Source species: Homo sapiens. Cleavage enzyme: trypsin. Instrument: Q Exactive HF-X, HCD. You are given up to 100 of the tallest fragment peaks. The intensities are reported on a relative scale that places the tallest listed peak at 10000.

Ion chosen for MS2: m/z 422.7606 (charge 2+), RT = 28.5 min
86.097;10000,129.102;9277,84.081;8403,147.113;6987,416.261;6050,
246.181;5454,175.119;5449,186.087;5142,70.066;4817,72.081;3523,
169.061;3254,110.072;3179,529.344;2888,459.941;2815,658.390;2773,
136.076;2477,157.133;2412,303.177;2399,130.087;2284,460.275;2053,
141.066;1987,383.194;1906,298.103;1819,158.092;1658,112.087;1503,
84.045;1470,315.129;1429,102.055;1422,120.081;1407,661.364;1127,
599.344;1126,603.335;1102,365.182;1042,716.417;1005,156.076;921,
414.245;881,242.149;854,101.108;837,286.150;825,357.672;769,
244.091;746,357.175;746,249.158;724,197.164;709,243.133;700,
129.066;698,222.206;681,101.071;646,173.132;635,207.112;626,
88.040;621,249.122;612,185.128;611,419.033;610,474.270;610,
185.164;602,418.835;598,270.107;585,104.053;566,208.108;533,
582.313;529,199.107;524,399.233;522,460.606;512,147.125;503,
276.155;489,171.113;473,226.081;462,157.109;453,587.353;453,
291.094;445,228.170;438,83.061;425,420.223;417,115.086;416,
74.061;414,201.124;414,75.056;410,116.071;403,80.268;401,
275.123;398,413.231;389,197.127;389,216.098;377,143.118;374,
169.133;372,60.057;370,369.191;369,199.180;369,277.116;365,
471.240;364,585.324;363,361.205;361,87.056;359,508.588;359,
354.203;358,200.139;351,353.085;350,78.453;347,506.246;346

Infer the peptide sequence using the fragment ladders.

The precursor has m/z 422.7606 and charge 2+, which gives a neutral mass of 843.507 Da.

y ladder from the C-terminus, baseline water + proton = 19.018:
y1 147.113: +128.095 = K
y2 246.181: +99.068 = V
y3 361.205: +115.024 = D
y5 603.335: +242.130 = a gap, perhaps E + L/I, or K + N
y6 716.417: +113.082 = L/I
Intact peptide (MH+) less the final y ion: 128.10 = K

Partial sequence: KL(242.130 Da)DVK. Each L may be isoleucine.

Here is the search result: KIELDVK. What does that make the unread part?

EL accounts for the 242.130 gap (calc. 242.127).
The peptide's calculated mass is 843.507 Da.

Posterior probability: 0.95
Fragment matches: Imm-V (72.081) | Imm-E-H2O (84.045) | Imm-K-NH3 (84.081) | Imm-L/I (86.097) | Imm-D (88.040) | a1+ (101.108) | Imm-E (102.055) | y1-H2O+ (129.102) | y1-NH3+ (130.087) | y1+ (147.113) | y2-H2O+ (228.170) | y2+ (246.181) | b3-NH3+ (354.203) | y3+ (361.205) | parent-NH3++ (414.245) | b5-NH3+ (582.313) | y5-H2O+ (585.324) | b5+ (599.344) | y5+ (603.335) | y6+ (716.417)